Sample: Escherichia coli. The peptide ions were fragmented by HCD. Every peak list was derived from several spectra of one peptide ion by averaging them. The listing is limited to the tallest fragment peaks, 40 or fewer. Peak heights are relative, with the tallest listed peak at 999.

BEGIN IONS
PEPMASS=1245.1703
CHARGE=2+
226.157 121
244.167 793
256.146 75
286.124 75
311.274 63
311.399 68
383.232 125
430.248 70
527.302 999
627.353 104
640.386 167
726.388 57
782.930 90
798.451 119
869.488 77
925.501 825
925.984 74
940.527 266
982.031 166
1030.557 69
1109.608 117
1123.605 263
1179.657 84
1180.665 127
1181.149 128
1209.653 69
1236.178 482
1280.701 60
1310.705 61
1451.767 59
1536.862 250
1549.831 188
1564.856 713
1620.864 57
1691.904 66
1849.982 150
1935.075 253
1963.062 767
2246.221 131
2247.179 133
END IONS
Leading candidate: EAIKRAEAAPAATGGGIPGMLPWPK (confidence 99%)
Bonds covered: 12 of 24; Source protein: Dihydrolipoyllysine-residue acetyltransferase component of pyruvate dehydrogenase complex (aceF, P06959); Protein positions: 367-391; Organism: Escherichia coli
Labelled peaks: 244.167 [y2], 430.248 [y3], 527.302 [y4], 640.386 [y5], 925.501 [y8], 1209.653 [y12], 1310.705 [y13], 1549.831 [y16], 1620.864 [y17], 1691.904 [y18], 1180.665 [y24 2+], 798.451 [b7], 869.488 [b8], 940.527 [b9], 1179.657 [b12], 1280.701 [b13], 1451.767 [b16], 726.388 [b16 2+], 1564.856 [b17], 782.930 [b17 2+], 1849.982 [b20], 1963.062 [b21], 982.031 [b21 2+], 1030.557 [b22 2+], 1123.605 [b23 2+], 226.157 [y2-H2O], 1536.862 [a17], 1935.075 [a21], 1236.178 [parent-H2O 2+], 286.124 [PGM internal], 1181.149 [y24 2+ 13C]